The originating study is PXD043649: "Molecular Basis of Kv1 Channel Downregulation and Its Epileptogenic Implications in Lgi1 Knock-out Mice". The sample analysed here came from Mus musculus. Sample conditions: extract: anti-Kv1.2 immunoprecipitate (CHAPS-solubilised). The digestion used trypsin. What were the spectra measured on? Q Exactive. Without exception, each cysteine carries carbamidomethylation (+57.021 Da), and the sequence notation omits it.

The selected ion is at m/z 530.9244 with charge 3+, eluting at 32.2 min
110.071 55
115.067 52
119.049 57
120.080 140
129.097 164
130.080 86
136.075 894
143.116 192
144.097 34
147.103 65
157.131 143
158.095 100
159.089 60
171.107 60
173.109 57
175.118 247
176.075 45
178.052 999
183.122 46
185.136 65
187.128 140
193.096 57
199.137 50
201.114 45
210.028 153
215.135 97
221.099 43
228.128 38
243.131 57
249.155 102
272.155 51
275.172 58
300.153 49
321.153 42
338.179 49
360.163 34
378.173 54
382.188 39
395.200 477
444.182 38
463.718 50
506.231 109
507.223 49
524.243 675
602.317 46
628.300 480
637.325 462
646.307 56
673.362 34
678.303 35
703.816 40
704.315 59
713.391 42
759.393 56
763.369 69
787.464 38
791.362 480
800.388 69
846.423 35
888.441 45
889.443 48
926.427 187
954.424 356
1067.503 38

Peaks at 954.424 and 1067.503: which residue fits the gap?
gap=113.079; residue=leucine or isoleucine (L/I); residue mass=113.084

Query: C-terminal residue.
Arginine, i.e. R.

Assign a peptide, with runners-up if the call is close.
AIDRGDYYLEGYR
Est. probability: 99%

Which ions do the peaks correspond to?
136.08 is Imm-Y, 157.13 is a2, 175.12 is y1, 215.14 is int LE-CO, 243.13 is int LE, 300.15 is b3, 321.15 is y2-NH3, 338.18 is y2, 378.17 is y3-NH3, 395.20 is y3, 444.18 is int DRGD, 506.23 is y4-H2O, 524.24 is y4, 628.30 is b6, 637.33 is y5, 646.31 is y10 2+, 703.82 is y11 2+, 704.32 is y11 2+ iso1, 763.37 is a7, 791.36 is b7, 800.39 is y6, 926.43 is a8, 954.42 is b8, 1067.50 is b9

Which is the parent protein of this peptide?
Protein-L-isoaspartate O-methyltransferase domain-containing protein 1 (Pcmtd1, P59913), residues 35 to 47.

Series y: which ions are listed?
y1, y2, y3, y4, y5, y6, y10 and y11.